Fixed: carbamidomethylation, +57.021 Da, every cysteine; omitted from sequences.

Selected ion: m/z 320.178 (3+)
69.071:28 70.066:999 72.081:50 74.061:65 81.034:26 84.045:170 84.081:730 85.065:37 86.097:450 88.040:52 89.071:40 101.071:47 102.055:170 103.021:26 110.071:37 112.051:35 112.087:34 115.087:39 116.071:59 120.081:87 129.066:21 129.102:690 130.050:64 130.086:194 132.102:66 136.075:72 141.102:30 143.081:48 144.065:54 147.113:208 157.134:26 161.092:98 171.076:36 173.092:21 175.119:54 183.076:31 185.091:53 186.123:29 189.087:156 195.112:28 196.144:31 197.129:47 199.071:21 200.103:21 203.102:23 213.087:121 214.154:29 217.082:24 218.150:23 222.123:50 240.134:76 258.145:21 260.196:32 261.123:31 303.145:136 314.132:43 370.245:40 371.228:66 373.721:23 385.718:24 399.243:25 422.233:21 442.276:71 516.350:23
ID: PDTEKQIK
Assignment confidence: 95%
Modified residues: none
Molecular formula: C41H71N11O15
Calculated monoisotopic mass: 957.5131 Da
Share of listed intensity explained: 68%
Backbone bonds with an ion: 5 of 7
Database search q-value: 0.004
Protein: Albumin (ALB, P02769)
Location: 540-547
Specificity: one end was not made by the enzyme
Order not shown by the fragments: P1-D2, K5-Q6
Fragment annotation:
immonium P: 70.066
y1++: 74.061
immonium E-H2O: 84.045
immonium K-NH3: 84.081
immonium L/I: 86.097
immonium D: 88.040
immonium Q: 101.071
immonium E: 102.055
y1-H2O: 129.102
y1-NH3: 130.086
y1: 147.113
a2: 185.091
b2: 213.087
y2: 260.196
b3: 314.132
y3-H2O: 370.245
y3-NH3: 371.228
y6++: 373.721
y7-H2O++: 422.233
y4: 516.350

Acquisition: The biological material was derived from Mus musculus. The study asks whether galectin-3 released by differentiating or mechanically strained muscle cells acts as a myokine that impairs osteoblast differentiation. Proteomics covered secretomes of differentiating C2C12 myoblasts and lysates of MC-3T3 osteoblast progenitors differentiated for 0 or 3 days with or without recombinant galectin-3. The digestion used trypsin. Instrument | Q Exactive.